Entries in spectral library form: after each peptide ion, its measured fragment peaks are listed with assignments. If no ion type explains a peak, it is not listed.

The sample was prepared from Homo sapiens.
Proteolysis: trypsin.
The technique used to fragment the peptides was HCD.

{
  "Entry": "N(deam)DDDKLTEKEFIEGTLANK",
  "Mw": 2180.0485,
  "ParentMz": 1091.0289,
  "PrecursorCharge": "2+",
  "ions": [[1578.691, 14, "b13"], [1479.770, 43, "y13"], [1378.695, 21, "y12"], [1336.575, 22, "b11"], [1249.654, 23, "y11"], [1189.510, 16, "b10"], [1171.500, 13, "b10-H2O"], [1121.569, 25, "y10"], [1082.505, 25, "parent-NH3 2+"], [1082.010, 14, "parent-H2O 2+"], [1060.472, 12, "b9"], [992.530, 18, "y9"], [932.374, 18, "b8"], [918.479, 26, "y16 2+"], [860.968, 21, "y15 2+"], [845.463, 20, "y8"], [803.340, 35, "b7"], [785.323, 15, "b7-H2O"], [732.388, 37, "y7"], [714.372, 14, "y7-H2O"], [702.293, 66, "b6"], [684.279, 29, "b6-H2O"], [603.346, 56, "y6"], [589.209, 34, "b5"], [571.196, 14, "b5-H2O"], [546.324, 11, "y5"], [461.115, 55, "b4"], [445.275, 26, "y4"], [346.088, 22, "b3"], [332.192, 70, "y3"], [277.117, 8, "int EF"], [261.156, 100, "y2"], [244.129, 47, "y2-NH3"], [231.061, 23, "b2"], [147.113, 34, "y1"], [129.102, 95, "y1-H2O"]]
}
Conf.: secure